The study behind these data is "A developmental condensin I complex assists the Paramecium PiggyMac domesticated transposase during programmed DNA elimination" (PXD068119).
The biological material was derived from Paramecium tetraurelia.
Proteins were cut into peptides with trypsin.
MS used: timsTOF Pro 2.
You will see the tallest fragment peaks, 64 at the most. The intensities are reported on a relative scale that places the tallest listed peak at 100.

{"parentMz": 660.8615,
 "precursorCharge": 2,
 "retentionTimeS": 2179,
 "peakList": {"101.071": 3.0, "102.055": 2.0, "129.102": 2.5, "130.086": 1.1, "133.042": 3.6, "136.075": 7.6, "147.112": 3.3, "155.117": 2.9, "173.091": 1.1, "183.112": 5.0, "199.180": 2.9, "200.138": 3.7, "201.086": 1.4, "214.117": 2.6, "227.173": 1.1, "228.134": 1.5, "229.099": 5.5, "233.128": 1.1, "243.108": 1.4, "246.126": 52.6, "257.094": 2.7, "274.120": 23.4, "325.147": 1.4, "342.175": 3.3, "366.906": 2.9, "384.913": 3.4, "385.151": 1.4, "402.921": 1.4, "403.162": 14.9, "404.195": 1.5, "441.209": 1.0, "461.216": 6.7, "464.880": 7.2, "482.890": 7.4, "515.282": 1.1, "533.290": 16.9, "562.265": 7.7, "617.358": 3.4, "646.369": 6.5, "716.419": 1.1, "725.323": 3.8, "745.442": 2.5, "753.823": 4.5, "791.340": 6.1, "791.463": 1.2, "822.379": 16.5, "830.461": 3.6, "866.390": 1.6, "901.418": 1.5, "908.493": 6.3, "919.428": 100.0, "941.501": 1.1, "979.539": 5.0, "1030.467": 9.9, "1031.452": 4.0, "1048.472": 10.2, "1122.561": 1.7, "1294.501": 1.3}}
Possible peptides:
- VNQAYVIPTSTK - 0.90
Elemental formula: C59H97N15O19; Calculated monoisotopic mass: 1319.7085 Da; Precursor mass error: -0.1 ppm; Share of listed intensity explained: 14%; Bonds covered: 6 of 11; Observed mass: 1319.708 Da; Order not shown by the fragments: V1-N2, A4-Y5, P8-T11
Fragment assignments:
533.290,y(5)
136.075,Y immonium
646.369,y(6)
979.539,y(9)
147.112,y(1)
342.175,b(3)
101.071,Q immonium
214.117,b(2)
129.102,y(1)-H2O
745.442,y(7)
325.147,b(3)-NH3
515.282,y(5)-H2O
130.086,y(1)-NH3